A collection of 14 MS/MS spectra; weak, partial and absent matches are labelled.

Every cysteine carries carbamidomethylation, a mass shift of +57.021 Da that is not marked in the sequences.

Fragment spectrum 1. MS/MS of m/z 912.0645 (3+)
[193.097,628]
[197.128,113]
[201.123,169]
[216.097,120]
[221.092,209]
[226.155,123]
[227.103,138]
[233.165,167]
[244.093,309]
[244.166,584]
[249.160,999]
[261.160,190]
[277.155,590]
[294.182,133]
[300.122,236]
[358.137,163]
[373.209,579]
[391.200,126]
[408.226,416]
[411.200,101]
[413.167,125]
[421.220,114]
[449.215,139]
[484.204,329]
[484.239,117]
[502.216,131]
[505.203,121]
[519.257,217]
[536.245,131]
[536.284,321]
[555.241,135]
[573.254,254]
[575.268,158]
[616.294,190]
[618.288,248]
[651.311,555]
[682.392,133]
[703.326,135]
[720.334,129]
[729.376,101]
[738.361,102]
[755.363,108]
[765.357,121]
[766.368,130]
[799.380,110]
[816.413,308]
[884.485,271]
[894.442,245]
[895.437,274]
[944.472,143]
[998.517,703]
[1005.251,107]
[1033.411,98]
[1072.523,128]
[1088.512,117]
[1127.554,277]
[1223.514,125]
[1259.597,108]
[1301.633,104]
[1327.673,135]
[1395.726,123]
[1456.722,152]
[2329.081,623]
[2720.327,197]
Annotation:
- 373.209: y3
- 616.294: y5
- 729.376: y6
- 816.413: y7
- 944.472: y8
- 1072.523: y9
- 618.288: y10++
- 221.092: b2
- 536.245: b5
- 1223.514: b10
- 484.239: y4-H2O
- 799.380: y7-NH3
- 193.097: a2
Leading candidate: GYVTDMQHYQEM(+15.99)YQQSINEPEK, 0.85
Molecular formula: C117H172N30O42S2 | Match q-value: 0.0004 | Protein's organism: Saccharomyces cerevisiae | Precursor neutral mass: 2733.172 Da | Order taken from the database: G1-Y2, V3-D5, M6-Q10, E11-M12, N18-E19, P20-K22

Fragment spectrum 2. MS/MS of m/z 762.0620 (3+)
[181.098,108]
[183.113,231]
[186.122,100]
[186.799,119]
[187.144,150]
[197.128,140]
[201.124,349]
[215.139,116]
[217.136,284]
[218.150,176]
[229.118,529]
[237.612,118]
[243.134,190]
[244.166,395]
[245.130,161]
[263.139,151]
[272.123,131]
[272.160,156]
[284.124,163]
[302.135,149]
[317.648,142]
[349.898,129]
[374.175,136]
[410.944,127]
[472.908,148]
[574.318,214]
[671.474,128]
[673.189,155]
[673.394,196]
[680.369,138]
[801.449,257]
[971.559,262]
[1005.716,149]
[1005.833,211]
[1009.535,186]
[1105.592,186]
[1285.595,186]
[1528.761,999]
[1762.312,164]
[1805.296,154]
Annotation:
- 244.166: y2
- 1528.761: y12
- 229.118: b2
- 201.124: a2
- 284.124: internal DSV-H2O
- 302.135: internal DSV
Leading candidate: EVIDSVIPEWFQHLM(+15.99)SIPK, 0.60
Precursor neutral mass: 2283.164 Da

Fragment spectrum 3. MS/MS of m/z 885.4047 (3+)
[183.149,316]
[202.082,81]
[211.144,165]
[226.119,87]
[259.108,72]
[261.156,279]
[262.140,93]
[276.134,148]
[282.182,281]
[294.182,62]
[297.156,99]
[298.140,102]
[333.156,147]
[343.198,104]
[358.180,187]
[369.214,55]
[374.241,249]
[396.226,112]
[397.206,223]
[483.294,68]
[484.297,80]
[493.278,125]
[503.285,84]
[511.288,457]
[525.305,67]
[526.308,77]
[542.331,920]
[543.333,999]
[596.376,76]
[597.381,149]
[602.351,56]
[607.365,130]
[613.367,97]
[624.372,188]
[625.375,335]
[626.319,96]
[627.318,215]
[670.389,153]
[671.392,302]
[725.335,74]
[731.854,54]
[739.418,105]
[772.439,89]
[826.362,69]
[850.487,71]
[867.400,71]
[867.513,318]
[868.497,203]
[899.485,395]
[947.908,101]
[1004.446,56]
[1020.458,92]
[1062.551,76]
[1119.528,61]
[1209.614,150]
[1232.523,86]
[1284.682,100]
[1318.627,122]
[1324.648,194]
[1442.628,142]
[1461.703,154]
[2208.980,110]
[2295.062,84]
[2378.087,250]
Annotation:
- 294.182: y2
- 1020.458: y8
- 1119.528: y9
- 1318.627: y11
- 725.335: y12++
- 826.362: y14++
- 947.908: y16++
- 1004.446: y17++
- 2208.980: y19
- 276.134: b2
- 333.156: b3
- 259.108: b2-NH3
Leading candidate: FQGLSNIENSDMAQVNHEMSQFK, 0.90
Molecular formula: C112H172N32O39S2 | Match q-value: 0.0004 | Protein's organism: Saccharomyces cerevisiae | Precursor neutral mass: 2653.192 Da | Order taken from the database: F1-Q2, S5-N6, E8-N9, S10-D11, A13-Q14, N16-Q21, F22-K23

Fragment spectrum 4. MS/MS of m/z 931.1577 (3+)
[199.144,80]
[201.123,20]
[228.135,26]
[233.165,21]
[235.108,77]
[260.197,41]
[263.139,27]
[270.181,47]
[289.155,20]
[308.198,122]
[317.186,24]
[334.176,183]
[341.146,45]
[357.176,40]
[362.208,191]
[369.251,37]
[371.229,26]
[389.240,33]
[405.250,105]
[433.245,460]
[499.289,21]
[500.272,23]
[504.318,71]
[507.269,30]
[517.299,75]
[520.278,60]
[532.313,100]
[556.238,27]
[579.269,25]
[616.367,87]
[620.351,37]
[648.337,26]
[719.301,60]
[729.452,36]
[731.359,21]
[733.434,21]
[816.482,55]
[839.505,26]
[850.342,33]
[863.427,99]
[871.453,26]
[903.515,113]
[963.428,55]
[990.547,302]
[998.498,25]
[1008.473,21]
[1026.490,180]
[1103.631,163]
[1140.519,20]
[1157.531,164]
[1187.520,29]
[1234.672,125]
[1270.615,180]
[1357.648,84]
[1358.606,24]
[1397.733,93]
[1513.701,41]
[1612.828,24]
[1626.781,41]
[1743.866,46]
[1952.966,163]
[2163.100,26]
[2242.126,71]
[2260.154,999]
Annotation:
- 260.197: y2
- 389.240: y3
- 517.299: y4
- 616.367: y5
- 729.452: y6
- 816.482: y7
- 903.515: y8
- 990.547: y9
- 1103.631: y10
- 1234.672: y11
- 1397.733: y12
- 1612.828: y14
- 1952.966: y17
- 2163.100: y19
- 2260.154: y20
- 199.144: b2
- 362.208: b3
- 433.245: b4
- 532.313: b5
- 839.505: b8
- 371.229: y3-H2O
- 499.289: y4-H2O
- 500.272: y4-NH3
- 2242.126: y20-H2O
- 405.250: a4
- 504.318: a5
- 201.123: internal IS
- 228.135: internal VQ
- 235.108: internal YA
- 263.139: internal VY
- 308.198: internal PPI
- 334.176: internal VYA
- 341.146: internal PDQ
- 357.176: internal VQE
- 520.278: internal PPIPD
- 556.238: internal PDQSQ
- 648.337: internal PPIPDQ
- 719.301: internal PDQSQY
Leading candidate: VVYAVPPIPDQSQYMISSSIVQEIK, 0.99
Molecular formula: C127H203N29O39S | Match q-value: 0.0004 | Protein's organism: Saccharomyces cerevisiae | Precursor neutral mass: 2790.451 Da | Order taken from the database: P7-I8, P9-Q11, S12-Q13, I24-K25

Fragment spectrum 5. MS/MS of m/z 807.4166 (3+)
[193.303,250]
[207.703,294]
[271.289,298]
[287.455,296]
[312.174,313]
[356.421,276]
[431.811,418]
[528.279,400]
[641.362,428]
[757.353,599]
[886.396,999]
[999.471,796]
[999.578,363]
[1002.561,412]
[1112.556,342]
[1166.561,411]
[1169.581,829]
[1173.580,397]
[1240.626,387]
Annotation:
- 757.353: y6
- 886.396: y7
- 999.471: y8
- 1112.556: y9
- 1169.581: y10
- 1240.626: y11
- 528.279: b6
- 641.362: b7
Leading candidate: SAAANLIPDEVVAGLIESYSSWK, 0.90
Molecular formula: C109H170N26O36 | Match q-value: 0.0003 | Protein's organism: Saccharomyces cerevisiae | Precursor neutral mass: 2419.228 Da | Order taken from the database: S1-L6, P8-V12, S18-K23

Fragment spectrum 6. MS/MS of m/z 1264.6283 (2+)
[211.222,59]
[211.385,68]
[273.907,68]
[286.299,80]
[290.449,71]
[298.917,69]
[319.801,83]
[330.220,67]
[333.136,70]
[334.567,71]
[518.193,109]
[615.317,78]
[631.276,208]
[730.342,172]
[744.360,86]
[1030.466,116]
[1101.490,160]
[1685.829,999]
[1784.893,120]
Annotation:
- 615.317: y6
- 730.342: y7
- 1030.466: y9
- 1101.490: y10
- 1685.829: y15
- 1784.893: y16
- 631.276: b6
- 744.360: b7
Leading candidate: IGMAEEIVPLFQVAWNDAANPDK, 0.90
Molecular formula: C114H174N28O35S | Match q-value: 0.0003 | Protein's organism: Saccharomyces cerevisiae | Precursor neutral mass: 2527.242 Da | Order taken from the database: I1-E6, P9-V13, W15-N16, A18-K23

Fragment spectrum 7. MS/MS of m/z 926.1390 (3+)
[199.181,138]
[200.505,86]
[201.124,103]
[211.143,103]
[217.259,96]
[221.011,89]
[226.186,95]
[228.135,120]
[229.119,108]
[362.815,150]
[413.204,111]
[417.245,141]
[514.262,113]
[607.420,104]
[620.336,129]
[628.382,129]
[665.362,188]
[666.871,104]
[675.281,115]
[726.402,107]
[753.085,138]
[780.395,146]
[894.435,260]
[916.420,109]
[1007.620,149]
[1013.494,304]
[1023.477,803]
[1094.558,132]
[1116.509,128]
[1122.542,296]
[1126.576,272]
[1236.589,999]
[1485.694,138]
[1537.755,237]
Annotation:
- 417.245: y3
- 665.362: y5
- 780.395: y6
- 894.435: y7
- 1023.477: y8
- 1122.542: y9
- 1236.589: y10
- 1537.755: y13
- 514.262: b6
- 1013.494: b11
- 1126.576: b12
- 1094.558: y19-H2O++
- 201.124: internal SI
- 228.135: internal IN
- 229.119: internal VE
Leading candidate: VSNGGVGVDVELITSINVENDTFIER, 0.90
Molecular formula: C119H194N32O44 | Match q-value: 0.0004 | Protein's organism: Saccharomyces cerevisiae | Precursor neutral mass: 2775.395 Da | Order taken from the database: V1-V6, G7-E11, T14-I16, T22-F23, I24-R26

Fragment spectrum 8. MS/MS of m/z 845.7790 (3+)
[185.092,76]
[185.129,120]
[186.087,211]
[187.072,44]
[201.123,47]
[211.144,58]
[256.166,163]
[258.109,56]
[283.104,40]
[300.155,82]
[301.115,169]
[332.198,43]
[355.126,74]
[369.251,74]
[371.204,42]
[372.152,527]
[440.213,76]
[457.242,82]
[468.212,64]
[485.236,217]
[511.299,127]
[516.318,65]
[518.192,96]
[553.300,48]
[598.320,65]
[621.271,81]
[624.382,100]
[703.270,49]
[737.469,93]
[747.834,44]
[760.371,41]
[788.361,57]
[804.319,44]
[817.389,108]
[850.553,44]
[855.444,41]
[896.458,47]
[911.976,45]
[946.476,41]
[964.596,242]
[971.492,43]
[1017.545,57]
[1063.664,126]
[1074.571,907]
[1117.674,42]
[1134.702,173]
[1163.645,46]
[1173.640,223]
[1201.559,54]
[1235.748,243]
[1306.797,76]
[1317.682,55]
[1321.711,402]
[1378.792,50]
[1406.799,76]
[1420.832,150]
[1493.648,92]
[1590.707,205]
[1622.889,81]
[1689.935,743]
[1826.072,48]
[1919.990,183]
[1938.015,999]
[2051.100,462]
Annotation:
- 511.299: y4
- 624.382: y5
- 737.469: y6
- 850.553: y7
- 964.596: y8
- 1063.664: y9
- 1134.702: y10
- 1235.748: y11
- 1306.797: y12
- 1420.832: y13
- 1622.889: y15
- 1938.015: y18
- 2051.100: y19
- 186.087: b2
- 301.115: b3
- 372.152: b4
- 485.236: b5
- 598.320: b6
- 1117.674: y10-NH3
- 911.976: y17-H2O++
- 1919.990: y18-H2O
- 1017.545: y19-NH3++
- 283.104: b3-H2O
- 355.126: b4-NH3
- 468.212: b5-NH3
- 457.242: a5
- 185.092: internal PS
- 185.129: internal AI
- 187.072: internal AD
- 211.144: internal IP
- 258.109: internal ADA
- 300.155: internal DAI
- 518.192: internal PSMSD
Leading candidate: NADAIIPSMSDNATAVNLIINHIK, 0.99
Molecular formula: C109H183N31O36S | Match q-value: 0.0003 | Protein's organism: Saccharomyces cerevisiae | Precursor neutral mass: 2534.315 Da | Order taken from the database: N1-A2, P7-M9, S10-D11, N21-K24

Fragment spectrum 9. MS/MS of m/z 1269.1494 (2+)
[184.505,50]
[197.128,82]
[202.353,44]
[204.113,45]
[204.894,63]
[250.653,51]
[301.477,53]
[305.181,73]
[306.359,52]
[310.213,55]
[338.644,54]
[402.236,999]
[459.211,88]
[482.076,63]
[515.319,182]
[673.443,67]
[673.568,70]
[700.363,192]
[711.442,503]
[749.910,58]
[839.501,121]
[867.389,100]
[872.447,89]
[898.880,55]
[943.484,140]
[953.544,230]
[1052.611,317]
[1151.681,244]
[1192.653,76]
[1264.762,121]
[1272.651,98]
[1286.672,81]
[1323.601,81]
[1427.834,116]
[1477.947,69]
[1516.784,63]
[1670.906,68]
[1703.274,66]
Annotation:
- 305.181: y3
- 402.236: y4
- 515.319: y5
- 711.442: y7
- 839.501: y9
- 953.544: y10
- 1052.611: y11
- 1151.681: y12
- 1264.762: y13
- 1427.834: y14
- 1670.906: y16
- 459.211: b4
- 867.389: b7
- 197.128: internal PV
- 310.213: internal PVI
Leading candidate: VTEEFNFDQYIVVNGAPVIPSAK, 0.99
Molecular formula: C117H177N27O36 | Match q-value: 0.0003 | Protein's organism: Saccharomyces cerevisiae | Precursor neutral mass: 2536.284 Da | Order taken from the database: V1-E4, F5-F7, D8-Q9, G15-A16, P17-V18, S21-K23

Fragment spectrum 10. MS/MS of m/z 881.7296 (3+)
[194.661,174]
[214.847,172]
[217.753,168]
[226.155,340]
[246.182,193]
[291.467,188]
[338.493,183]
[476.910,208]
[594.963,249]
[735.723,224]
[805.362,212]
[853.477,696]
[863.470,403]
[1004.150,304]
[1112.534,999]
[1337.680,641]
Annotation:
- 1112.534: y10
- 1337.680: y12
Leading candidate: GIEEEDVEM(+15.99)EEPKPSENSQPTPR, 0.60
Precursor neutral mass: 2642.167 Da

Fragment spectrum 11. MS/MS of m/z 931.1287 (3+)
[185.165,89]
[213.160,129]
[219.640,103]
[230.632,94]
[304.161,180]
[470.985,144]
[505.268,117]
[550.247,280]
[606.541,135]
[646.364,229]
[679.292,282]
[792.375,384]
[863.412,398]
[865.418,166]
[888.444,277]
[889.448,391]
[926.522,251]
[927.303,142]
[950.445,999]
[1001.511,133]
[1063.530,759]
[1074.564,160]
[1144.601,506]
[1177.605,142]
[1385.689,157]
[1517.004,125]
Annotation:
- 550.247: y5
- 679.292: y6
- 792.375: y7
- 863.412: y8
- 950.445: y9
- 1063.530: y10
- 926.522: b8
- 1385.689: b12
- 219.640: b4-H2O++
- 185.165: internal VI-CO
- 213.160: internal VI
Leading candidate: VKDLEEVINSEETEILSAIESDSNK, 0.90
Molecular formula: C117H195N29O49 | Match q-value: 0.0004 | Protein's organism: Saccharomyces cerevisiae | Precursor neutral mass: 2790.364 Da | Order taken from the database: V1-I8, N9-E12, T13-I15, S21-K25

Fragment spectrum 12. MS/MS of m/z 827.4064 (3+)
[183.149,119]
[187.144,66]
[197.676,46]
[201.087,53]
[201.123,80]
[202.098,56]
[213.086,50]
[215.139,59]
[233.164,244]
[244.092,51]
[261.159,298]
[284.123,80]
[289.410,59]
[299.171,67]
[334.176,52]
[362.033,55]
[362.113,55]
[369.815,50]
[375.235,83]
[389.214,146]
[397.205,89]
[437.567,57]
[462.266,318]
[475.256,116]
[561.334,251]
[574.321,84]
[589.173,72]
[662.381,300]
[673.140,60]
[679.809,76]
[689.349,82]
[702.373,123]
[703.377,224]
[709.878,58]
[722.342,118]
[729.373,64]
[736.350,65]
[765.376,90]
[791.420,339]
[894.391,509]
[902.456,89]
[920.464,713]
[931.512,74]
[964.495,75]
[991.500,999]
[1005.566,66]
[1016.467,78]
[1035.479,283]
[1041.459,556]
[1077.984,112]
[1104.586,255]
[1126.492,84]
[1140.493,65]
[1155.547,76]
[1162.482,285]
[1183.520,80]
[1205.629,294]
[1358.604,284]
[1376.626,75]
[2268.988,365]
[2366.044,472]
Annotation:
- 375.235: y3
- 462.266: y4
- 561.334: y5
- 662.381: y6
- 791.420: y7
- 920.464: y8
- 991.500: y9
- 1104.586: y10
- 1205.629: y11
- 261.159: b2
- 475.256: b4
- 574.321: b5
- 689.349: b6
- 1162.482: b10
- 1376.626: b12
- 902.456: y8-H2O
- 1358.604: b12-H2O
- 233.164: a2
- 187.144: internal LT-CO
- 201.087: internal AE
- 201.123: internal TV
- 215.139: internal LT
Leading candidate: LFVDVDEDNDLTIAEETVSTVR, 0.99
Molecular formula: C106H170N26O42 | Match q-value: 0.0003 | Protein's organism: Saccharomyces cerevisiae | Precursor neutral mass: 2479.197 Da | Order taken from the database: L1-F2, V3-D4, E7-D10, T20-R22

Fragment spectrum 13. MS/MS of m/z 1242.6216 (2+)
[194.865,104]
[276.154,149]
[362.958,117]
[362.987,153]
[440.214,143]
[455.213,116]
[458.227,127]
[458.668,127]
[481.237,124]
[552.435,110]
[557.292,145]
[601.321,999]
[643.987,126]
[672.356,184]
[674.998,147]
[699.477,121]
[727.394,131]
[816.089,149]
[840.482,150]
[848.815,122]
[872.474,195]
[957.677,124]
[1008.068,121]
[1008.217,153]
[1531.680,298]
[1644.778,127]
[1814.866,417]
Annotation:
- 276.154: y2
- 601.321: y5
- 672.356: y6
- 872.474: y8
- 1531.680: y14
- 1644.778: y15
- 1814.866: y17
- 458.227: b5
- 727.394: b8
- 840.482: b9
- 440.214: b5-H2O
- 455.213: internal PIDE
Leading candidate: GSEIALVGLIDAENDDSLAPIDEK, 0.90
Molecular formula: C106H174N26O42 | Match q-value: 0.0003 | Protein's organism: Saccharomyces cerevisiae | Precursor neutral mass: 2483.229 Da | Order taken from the database: G1-A5, L6-V7, D11-D16, S17-L18, P20-D22, E23-K24

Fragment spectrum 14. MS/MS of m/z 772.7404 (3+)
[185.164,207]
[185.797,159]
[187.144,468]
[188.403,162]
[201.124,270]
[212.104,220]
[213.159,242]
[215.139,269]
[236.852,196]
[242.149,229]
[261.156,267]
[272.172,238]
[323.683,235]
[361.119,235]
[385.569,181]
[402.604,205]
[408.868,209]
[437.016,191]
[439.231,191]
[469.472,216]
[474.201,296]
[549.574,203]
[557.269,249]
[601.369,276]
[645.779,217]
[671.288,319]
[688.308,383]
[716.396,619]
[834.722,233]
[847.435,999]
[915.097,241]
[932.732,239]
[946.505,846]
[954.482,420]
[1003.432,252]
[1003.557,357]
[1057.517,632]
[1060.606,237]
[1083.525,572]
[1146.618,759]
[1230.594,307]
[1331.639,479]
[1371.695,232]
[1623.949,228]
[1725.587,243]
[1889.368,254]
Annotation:
- 261.156: y2
- 601.369: y5
- 716.396: y6
- 847.435: y7
- 946.505: y8
- 1146.618: y10
- 557.269: b5
- 688.308: b6
- 1057.517: b9
- 671.288: b6-NH3
- 361.119: internal MDN
- 474.201: internal MDNL
Leading candidate: VSNQQMLQQLSLVMDNLINK, 0.90
Molecular formula: C98H170N28O32S2 | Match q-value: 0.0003 | Protein's organism: Saccharomyces cerevisiae | Precursor neutral mass: 2315.199 Da | Order taken from the database: V1-Q5, L7-Q9, S11-L12, N16-I18, N19-K20

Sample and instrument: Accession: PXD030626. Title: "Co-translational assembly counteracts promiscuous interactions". The sample analysed here came from Saccharomyces cerevisiae. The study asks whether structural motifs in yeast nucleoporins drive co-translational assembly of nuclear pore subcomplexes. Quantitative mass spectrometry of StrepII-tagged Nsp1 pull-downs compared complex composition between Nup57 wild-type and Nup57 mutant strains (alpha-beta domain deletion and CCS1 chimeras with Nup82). Protease: trypsin. MS instrument: Orbitrap Fusion Lumos. Charge deconvolution was applied to those fragments whose charge was readable.